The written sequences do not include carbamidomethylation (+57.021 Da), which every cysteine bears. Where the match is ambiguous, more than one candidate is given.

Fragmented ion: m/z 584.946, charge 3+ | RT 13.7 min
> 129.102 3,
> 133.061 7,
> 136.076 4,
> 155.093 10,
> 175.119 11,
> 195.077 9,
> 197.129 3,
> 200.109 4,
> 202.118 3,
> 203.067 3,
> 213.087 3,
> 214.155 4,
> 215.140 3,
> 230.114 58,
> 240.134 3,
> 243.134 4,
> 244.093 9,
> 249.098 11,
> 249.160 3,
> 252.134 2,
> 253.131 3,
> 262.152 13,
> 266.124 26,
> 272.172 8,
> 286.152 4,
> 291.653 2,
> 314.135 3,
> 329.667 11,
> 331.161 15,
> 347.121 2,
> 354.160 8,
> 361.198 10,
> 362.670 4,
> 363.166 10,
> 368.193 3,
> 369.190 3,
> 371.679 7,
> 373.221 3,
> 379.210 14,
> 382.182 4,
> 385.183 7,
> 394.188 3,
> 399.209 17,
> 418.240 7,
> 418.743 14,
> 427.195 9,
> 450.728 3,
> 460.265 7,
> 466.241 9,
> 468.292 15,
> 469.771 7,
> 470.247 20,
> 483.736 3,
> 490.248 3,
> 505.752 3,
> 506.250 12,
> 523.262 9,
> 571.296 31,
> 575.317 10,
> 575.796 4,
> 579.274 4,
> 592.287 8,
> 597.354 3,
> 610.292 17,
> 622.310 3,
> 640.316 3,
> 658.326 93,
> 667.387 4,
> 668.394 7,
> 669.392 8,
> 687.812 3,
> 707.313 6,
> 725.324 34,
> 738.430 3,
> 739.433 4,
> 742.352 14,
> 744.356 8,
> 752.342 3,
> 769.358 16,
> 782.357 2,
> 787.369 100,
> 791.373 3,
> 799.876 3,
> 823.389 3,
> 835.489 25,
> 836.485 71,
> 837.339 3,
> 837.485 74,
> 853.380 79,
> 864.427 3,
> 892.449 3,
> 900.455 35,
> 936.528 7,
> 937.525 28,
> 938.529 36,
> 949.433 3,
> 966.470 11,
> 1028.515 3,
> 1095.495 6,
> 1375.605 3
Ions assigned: y1 = 175.119, y2 = 262.152, y3 = 399.209, y3++ = 200.109, y4 = 470.247, y5 = 571.296, y5++ = 286.152, y6 = 658.326, y6++ = 329.667, y7 = 787.369, y7++ = 394.188, y8 = 900.455, y8++ = 450.728, y9 = 1028.515, y13++ = 687.812, y14++ = 744.356, b2 = 266.124, b3 = 379.210, b4 = 466.241, b5 = 523.262, b6 = 610.292, b7 = 725.324, b7++ = 363.166, b8 = 853.380, b8++ = 427.195, b9 = 966.470, b9++ = 483.736, b10 = 1095.495, y3-NH3 = 382.182, y6-H2O = 640.316, y7-H2O = 769.358, y7-H2O++ = 385.183, y9-H2O++ = 505.752, y9-NH3++ = 506.250, y15-NH3++ = 799.876, b2-NH3 = 249.098, b3-H2O = 361.198, b5-H2O++ = 253.131, b6-H2O = 592.287, b7-H2O = 707.313, b7-H2O++ = 354.160, b9-NH3 = 949.433, precursor-NH3+++ = 579.274, int(SD) = 203.067, int(LE-CO) = 215.140, int(LE) = 243.134, int(DQ) = 244.093, int(SGSD) = 347.121
Top hit: HQLSGSDQLESTAHSR
Assignment confidence: secure
PTMs: none | Elemental formula: C70H113N25O28 | Intensity explained: 57% | Cleavages seen: 14 of 15

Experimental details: Taxonomy: Homo sapiens. Experimental condition: run type: fraction series; strain: Hep3B; material: cells; health: hepatocellular carcinoma; method: Q Exactive, data-dependent LC-MS/MS; fraction: fraction 20. Ion dissociation was performed by HCD.